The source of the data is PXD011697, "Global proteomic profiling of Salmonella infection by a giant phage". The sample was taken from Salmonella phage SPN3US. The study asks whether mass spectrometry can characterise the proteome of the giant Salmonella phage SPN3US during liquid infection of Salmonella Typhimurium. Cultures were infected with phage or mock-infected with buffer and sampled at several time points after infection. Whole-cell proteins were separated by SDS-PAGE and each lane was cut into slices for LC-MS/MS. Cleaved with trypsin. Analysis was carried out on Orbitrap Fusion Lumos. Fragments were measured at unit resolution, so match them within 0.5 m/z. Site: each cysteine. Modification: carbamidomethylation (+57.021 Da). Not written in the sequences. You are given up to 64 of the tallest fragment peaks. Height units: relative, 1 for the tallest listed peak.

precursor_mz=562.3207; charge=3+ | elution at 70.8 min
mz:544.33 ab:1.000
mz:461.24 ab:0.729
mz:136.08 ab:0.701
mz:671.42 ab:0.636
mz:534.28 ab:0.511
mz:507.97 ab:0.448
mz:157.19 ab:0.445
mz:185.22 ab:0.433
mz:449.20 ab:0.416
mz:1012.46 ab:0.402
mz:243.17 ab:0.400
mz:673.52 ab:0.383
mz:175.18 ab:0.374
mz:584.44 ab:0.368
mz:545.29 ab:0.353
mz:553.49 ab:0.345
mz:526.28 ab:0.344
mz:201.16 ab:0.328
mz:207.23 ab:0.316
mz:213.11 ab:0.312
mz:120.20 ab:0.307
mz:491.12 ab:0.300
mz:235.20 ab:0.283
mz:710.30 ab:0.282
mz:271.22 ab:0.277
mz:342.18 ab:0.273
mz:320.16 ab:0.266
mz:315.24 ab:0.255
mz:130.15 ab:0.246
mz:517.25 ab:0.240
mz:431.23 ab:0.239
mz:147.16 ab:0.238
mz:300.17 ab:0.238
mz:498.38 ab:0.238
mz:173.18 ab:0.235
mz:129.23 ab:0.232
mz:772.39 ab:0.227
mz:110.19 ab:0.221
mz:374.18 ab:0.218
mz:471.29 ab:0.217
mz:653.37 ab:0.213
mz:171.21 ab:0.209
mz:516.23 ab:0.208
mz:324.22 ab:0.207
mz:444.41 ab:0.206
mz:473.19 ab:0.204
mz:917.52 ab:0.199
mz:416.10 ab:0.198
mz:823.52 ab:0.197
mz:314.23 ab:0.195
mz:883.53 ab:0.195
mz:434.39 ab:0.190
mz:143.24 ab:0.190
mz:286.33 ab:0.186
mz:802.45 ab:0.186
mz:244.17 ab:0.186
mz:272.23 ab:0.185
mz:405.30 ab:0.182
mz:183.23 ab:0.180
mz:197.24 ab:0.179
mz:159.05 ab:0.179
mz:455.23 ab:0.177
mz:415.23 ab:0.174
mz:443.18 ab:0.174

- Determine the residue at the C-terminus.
  Lysine, i.e. K.

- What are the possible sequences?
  {"KALTGLSPDEIVSQVK": "99%"}

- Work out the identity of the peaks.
  130.15 y1-NH3, 147.16 y1, 157.19 b3++, 374.18 y3, 443.18 y4-H2O or a5, 461.24 y4, 471.29 b5, 507.97 y9++, 584.44 b6, 653.37 b7-H2O, 671.42 b7, 673.52 y6, 802.45 y7, 883.53 b9, 917.52 y8, 1012.46 b10